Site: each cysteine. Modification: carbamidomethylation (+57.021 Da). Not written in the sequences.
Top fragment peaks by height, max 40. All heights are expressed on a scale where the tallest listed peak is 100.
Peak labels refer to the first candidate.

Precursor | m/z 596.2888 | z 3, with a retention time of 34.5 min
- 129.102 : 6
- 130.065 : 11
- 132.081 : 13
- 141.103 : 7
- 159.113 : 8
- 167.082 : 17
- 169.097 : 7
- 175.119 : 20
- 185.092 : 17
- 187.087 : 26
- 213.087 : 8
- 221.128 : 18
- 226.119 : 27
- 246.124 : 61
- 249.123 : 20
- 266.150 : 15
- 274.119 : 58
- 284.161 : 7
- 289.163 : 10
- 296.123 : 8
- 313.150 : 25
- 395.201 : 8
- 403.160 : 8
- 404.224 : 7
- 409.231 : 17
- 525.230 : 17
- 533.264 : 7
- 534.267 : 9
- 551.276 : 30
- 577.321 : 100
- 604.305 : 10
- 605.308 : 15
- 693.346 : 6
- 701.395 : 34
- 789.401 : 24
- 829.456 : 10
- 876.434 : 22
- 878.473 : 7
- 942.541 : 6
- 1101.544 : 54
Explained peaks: 577.321 (y5), 246.124 (a2), 274.119 (b2), 1101.544 (y10), 551.276 (y10 2+), 226.119 (internal PQ), 313.150 (internal PQS), 789.401 (y7), 876.434 (y8), 175.119 (y1), 185.092 (internal PS), 525.230 (internal PQSPD), 167.082 (internal PS-H2O), 409.231 (y3), 266.150 (internal PAP), 289.163 (y5 2+), 395.201 (y7 2+), 403.160 (b3), 213.087 (internal PD), 169.097 (internal PA), 141.103 (internal PA-CO), 284.161 (internal PSV)
Putative IDs:
#1 SWEPSVPQSPDPAPHR (99%)
Chemical formula: C79H115N23O25
Explained intensity: 72%
Backbone bonds with an ion: 8 of 15
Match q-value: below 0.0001
Taxon: Frankia alni

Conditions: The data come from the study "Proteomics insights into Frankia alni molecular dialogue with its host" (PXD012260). Organism(s): Frankia alni ACN14a. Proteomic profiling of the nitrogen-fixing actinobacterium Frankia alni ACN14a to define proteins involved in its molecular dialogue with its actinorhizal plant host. Sample details: strain: ACN14a. Peptides were generated by digestion with trypsin. Instrument = Q Exactive.